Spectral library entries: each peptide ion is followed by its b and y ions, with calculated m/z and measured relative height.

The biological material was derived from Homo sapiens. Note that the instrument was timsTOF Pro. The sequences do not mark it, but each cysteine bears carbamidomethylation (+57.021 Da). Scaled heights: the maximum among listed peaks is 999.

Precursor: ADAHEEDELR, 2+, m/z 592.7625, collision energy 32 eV
288.2030 [386] y2
395.1674 [238] b4
417.2456 [265] y3
524.2100 [355] b5
653.2526 [172] b6
661.3151 [434] y5
768.2795 [307] b7
790.3577 [999] y6
897.3221 [241] b8
927.4166 [158] y7
998.4537 [355] y8

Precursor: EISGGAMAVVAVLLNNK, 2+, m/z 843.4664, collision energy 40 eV
261.1557 [999] y2
375.1987 [878] y3
444.2089 [887] b5
488.2827 [850] y4
515.2460 [980] b6
601.3668 [924] y5
646.2865 [803] b7
700.4352 [747] y6
717.3236 [616] b8
771.4723 [532] y7
816.3920 [840] b9
870.5407 [887] y8
969.6091 [681] y9
986.4976 [681] b11
1040.6462 [560] y10
1085.5659 [831] b12
1171.6868 [681] y11
1242.7239 [243] y12

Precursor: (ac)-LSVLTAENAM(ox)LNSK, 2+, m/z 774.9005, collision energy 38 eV
243.1339 [853] b2
342.2024 [999] b3
348.1877 [964] y3
455.2864 [766] b4
556.3341 [792] b5
1094.5146 [267] y10
1207.5988 [775] y11
1306.6671 [844] y12

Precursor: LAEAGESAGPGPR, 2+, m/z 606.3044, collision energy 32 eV
272.1717 [950] y2
426.2459 [890] y4
554.3045 [811] y6
827.4006 [702] y9
898.4377 [999] y10
1027.4803 [475] y11
1098.5175 [247] y12